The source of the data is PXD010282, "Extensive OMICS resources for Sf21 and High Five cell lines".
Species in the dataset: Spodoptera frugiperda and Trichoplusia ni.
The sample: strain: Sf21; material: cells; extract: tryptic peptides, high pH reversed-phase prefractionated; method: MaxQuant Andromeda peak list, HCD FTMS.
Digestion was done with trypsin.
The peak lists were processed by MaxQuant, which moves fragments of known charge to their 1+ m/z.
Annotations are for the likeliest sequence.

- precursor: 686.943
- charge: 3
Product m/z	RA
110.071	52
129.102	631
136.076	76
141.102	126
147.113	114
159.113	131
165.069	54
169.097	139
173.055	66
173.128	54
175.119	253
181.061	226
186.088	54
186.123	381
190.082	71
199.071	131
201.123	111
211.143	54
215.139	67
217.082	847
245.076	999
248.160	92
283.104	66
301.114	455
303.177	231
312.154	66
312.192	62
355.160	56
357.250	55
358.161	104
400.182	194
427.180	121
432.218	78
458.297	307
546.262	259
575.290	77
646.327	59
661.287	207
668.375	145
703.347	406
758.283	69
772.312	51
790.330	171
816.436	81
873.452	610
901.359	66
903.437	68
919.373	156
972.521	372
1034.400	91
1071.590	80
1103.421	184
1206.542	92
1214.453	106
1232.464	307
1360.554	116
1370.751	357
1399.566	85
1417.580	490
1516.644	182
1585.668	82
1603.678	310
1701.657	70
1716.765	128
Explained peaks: 175.119 y1 | 303.177 y3 | 432.218 y4 | 546.262 y5 | 661.287 y6 | 790.330 y7 | 919.373 y8 | 1034.400 y9 | 758.283 y13(2+) | 1701.657 y15 | 245.076 b2 | 358.161 b3 | 901.359 y8-H2O | 1103.421 y10-H3PO4 | 1232.464 y11-H3PO4 | 1360.554 y12-H3PO4 | 1417.580 y13-H3PO4 | 1516.644 y14-H3PO4 | 1603.678 y15-H3PO4 | 1716.765 y16-H3PO4 | 427.180 b4-H2O | 217.082 a2 | 173.128 int LS-CO | 186.123 int GK | 201.123 int LS | 283.104 int NEG-H2O | 301.114 int NEG
Proposed sequence: DELSVGKES[Phospho]DEEDNEGAR
Confidence: almost certain
Close rivals: none in contention
Mods: phosphorylation on S9 | Explained intensity: 54% | Bond coverage: 11 of 17 | Order taken from the database: D1-E2, S4-V5, G6-S9, G16-A17